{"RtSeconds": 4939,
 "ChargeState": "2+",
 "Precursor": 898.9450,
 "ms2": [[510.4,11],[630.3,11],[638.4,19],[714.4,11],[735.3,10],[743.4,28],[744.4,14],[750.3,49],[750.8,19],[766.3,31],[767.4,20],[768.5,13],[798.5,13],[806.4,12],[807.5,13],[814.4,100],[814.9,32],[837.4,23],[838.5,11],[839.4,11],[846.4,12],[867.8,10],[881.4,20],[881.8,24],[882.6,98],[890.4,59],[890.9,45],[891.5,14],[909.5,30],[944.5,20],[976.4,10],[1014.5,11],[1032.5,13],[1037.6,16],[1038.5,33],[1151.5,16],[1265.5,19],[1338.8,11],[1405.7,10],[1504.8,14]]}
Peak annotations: [(510.4, "y4"), (638.4, "y5 +Q"), (766.3, "y6 +Q"), (837.4, "y7 +A"), (1037.6, "y9 +EA"), (630.3, "b6-NH3"), (743.4, "b7-NH3"), (1014.5, "b10-NH3"), (890.9, "p-NH3 2+"), (744.4, "b7-NH3 13C"), (767.4, "y6 13C"), (838.5, "y7 13C")]
Possible identities:
#1 QVYAANLEAAQQTFSR, probability 90%
Modifications: none; Molecular formula: C78H121N23O26; Share of listed intensity explained: 26%; Backbone bonds with an ion: 5 of 15; Protein: J domain-containing protein (AB1Y20_012132, A0AB34IPQ1); Position in protein: 168-183; Species: Prymnesium parvum; Residues the ladder does not order: Q1-L7, E8-A9, T13-R16

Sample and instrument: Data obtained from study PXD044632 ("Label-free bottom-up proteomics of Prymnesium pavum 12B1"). The sample was obtained from Prymnesium parvum. The sample: strain: 12B1; material: lyophilized cell pellet; extract: tryptic peptides (urea/SDS lysate). Cleaved with trypsin. Acquisition: CID on Orbitrap Fusion. Low-resolution MS/MS; allow 0.5 m/z on fragment masses.